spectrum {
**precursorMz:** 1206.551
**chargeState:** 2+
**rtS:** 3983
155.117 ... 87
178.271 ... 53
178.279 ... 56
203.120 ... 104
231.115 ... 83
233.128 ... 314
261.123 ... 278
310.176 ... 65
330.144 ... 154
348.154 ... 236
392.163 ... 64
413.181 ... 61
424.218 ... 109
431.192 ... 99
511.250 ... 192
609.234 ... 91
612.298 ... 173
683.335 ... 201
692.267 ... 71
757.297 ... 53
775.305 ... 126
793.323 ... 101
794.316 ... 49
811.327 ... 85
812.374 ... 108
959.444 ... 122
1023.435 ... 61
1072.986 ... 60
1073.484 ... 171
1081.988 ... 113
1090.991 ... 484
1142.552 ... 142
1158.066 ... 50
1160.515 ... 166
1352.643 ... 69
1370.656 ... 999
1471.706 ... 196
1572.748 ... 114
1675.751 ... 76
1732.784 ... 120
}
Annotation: 203.12 = a2; 231.12 = b2; 233.13 = PY-CO internal; 261.12 = PY internal; 310.18 = y2; 330.14 = PYS-H2O internal; 348.15 = PYS internal; 392.16 = MPY internal; 424.22 = y3; 511.25 = y4; 609.23 = PYSTGC internal; 612.30 = y5; 683.34 = y6; 812.37 = y7; 959.44 = y8; 1073.48 = y9; 1081.99 = y20-H2O++; 1090.99 = y20++; 1160.52 = y10; 1352.64 = y12-H2O; 1370.66 = y12; 1471.71 = y13; 1572.75 = y14; 1675.75 = y15; 1732.78 = y16
Ranking:
* VMPYSTGCTTPLSNFEATSNYK picked at isotope +1 (confidence 0.99)
Modifications: none; Chemical formula: C105H159N25O36S2; Intensity explained: 81%; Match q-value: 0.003; Stretches of unproven order: V1-M2, P3-T6, P11-L12, Y21-K22

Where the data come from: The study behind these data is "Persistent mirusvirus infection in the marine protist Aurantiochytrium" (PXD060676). The study asks whether two mirusvirus-like genomic elements in the marine protist Aurantiochytrium limacinum, an episome (AurliV-1) and a chromosomal integrant (AurliV-2), are expressed and produce virions. Proteomes of cells grown in standard medium and under starvation were compared by label-free DDA and DIA LC-MS/MS to detect and quantify viral proteins. The sample: organism: Aurantiochytrium limacinum; strain: ATCC MYA-1381. Protease used: trypsin. The instrument was Orbitrap Fusion Lumos, and the fragmentation method was HCD.